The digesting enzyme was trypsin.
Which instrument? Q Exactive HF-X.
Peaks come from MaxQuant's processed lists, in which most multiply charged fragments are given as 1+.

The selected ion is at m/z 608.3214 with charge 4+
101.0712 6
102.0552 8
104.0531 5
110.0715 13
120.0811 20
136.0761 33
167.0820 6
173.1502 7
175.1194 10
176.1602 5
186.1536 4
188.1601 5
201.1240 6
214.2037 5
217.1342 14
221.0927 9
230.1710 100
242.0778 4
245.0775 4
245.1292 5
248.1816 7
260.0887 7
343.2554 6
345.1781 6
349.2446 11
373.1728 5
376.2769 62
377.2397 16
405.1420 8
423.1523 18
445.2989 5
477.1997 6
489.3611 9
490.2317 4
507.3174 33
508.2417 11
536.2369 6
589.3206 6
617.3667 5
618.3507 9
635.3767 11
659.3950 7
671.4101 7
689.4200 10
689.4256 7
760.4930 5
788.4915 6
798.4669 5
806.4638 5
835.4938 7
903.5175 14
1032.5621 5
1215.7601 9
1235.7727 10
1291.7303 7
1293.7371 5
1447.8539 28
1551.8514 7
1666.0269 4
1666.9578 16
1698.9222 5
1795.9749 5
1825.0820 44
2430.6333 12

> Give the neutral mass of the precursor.
Using (m/z − 1.00728) × 4, the mass is 2429.256 Da.

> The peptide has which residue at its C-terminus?
The residue is lysine (K).

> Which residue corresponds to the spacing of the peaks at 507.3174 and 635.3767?
A residue mass of 128.0586, that of glutamine (Q), matches the observed gap of 128.0593.

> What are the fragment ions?
y(1) +K(tmt) at 376.2769; y(2) +M at 507.3174; y(3) +Q at 635.3767; y(9) at 1551.8514; y(10) +F at 1698.9222; y(11) +P at 1795.9749; b(2) +YG at 221.0927; b(4) +SD at 423.1523; b(5) +I at 536.2369; y(3)-H2O at 617.3667; y(3)-NH3 at 618.3507; b(4)-H2O at 405.1420; a(5) at 508.2417; GSD-H2O internal at 242.0778; GSD internal at 260.0887; GSDI internal at 373.1728; SK(tmt)VD internal at 659.3950; PFSK(tmt) internal at 689.4200; PFSK(tmt)V internal at 788.4915; PFSK(tmt)VD internal at 903.5175; imm. Q at 101.0712; imm. E at 102.0552; imm. M at 104.0531; imm. F at 120.0811; imm. Y at 136.0761; cleaved tag at 230.1710

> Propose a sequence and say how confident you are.
YGSDIVPFSK(tmt)VDEEQMK(tmt) (confident, 99%)